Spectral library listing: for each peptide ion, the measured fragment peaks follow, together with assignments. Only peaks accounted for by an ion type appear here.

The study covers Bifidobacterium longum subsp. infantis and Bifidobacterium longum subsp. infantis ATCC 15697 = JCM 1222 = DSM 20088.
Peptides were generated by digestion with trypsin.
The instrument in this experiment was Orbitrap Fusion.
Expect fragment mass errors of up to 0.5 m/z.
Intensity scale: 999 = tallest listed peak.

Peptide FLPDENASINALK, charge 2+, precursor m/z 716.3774
233.18 16 a2
261.17 18 b2
541.40 11 y5-NH3
586.36 999 y11²⁺
645.47 20 y6
830.54 21 y8
987.48 12 b9
1171.70 177 y11
1172.64 87 b11
1173.67 15 b11 iso1
1285.69 10 b12
How sure: 99%

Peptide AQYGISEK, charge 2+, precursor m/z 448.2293
183.13 94 b2-NH3
200.13 247 b2
363.19 147 b3 or y3
412.75 41 y7²⁺
533.37 229 y5 or b5
696.42 999 y6
697.38 338 y6 iso1
How sure: 99%

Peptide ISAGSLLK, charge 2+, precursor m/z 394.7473
147.12 14 y1
173.16 130 a2
183.16 23 b2-H2O
201.20 262 b2
254.17 51 b3-H2O
260.24 13 y2
385.79 277 precursor-H2O²⁺
517.41 127 y5
518.41 24 y5 iso1
588.44 999 y6
589.40 236 y6 iso1
642.41 23 b7
657.48 35 y7-H2O
675.48 541 y7
676.43 136 y7 iso1
How sure: 99%

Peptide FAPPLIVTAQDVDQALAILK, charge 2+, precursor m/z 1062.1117
444.36 19 y4
639.50 55 b6
640.48 19 b6 iso1
756.58 20 y7
821.59 17 b8-H2O
839.60 39 b8
840.56 22 b8 iso1
871.58 32 y8
872.67 17 y8 iso1
910.68 58 b9
911.66 27 b9 iso1
953.19 999 y18²⁺
970.68 28 y9
1038.68 34 b10
1039.73 19 b10 iso1
1085.76 62 y10
1086.71 26 y10 iso1
1153.69 17 b11
1196.73 25 y11-NH3
1213.77 94 y11
1214.74 50 y11 iso1
1252.67 47 b12
1284.79 77 y12
1285.77 49 y12 iso1
1385.83 149 y13
1386.82 100 y13 iso1
1484.87 133 y14
1485.91 93 y14 iso1
1597.97 27 y15
1598.99 23 y15 iso1
1679.95 25 b16
1680.91 23 b16 iso1
1750.97 18 b17
1751.96 20 b17 iso1
1864.03 21 b18
1865.04 21 b18 iso1
How sure: 99%